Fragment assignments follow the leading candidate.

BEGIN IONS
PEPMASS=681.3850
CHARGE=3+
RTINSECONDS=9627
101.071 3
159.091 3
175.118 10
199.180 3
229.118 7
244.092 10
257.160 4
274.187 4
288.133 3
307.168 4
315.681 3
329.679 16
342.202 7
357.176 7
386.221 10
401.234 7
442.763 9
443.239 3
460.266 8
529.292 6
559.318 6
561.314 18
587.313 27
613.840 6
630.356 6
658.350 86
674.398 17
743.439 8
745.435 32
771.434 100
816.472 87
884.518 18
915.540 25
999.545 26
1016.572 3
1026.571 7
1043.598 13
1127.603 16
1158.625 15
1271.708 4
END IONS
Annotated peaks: 101.071 -> imm. Q, 159.091 -> imm. W, 175.118 -> y1, 229.118 -> int(LD), 244.092 -> int(DQ), 257.160 -> y2-NH3, 274.187 -> y2, 288.133 -> int(TW), 342.202 -> int(LLD), 357.176 -> int(LDQ), 401.234 -> b2, 443.239 -> y3-NH3, 460.266 -> y3, 559.318 -> a3, 561.314 -> y4, 587.313 -> b3, 630.356 -> a4, 658.350 -> b4, 674.398 -> y5, 743.439 -> a5, 745.435 -> y6, 771.434 -> b5, 816.472 -> y7, 884.518 -> b6, 915.540 -> y8, 999.545 -> b7, 1026.571 -> y9-NH3, 1043.598 -> y9, 1127.603 -> b8, 1158.625 -> y10, 1271.708 -> y11
Best candidate: [TMT6plex]-GNWALLDQVAALTWVR (99%)
Modifications: a TMT 6/10/11-plex tag on the N-terminus
Mass error: +1.0 ppm
Order not shown by the fragments: G1-N2

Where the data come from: The sample material stems from Felis catus. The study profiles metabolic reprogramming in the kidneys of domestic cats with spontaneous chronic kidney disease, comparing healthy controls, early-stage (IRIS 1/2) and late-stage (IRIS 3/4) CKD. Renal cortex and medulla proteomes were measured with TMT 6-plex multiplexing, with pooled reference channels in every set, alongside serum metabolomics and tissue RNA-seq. Recorded for this sample: material: kidney medulla. Proteolysis was carried out with trypsin. The measurements were made on Orbitrap Fusion Lumos.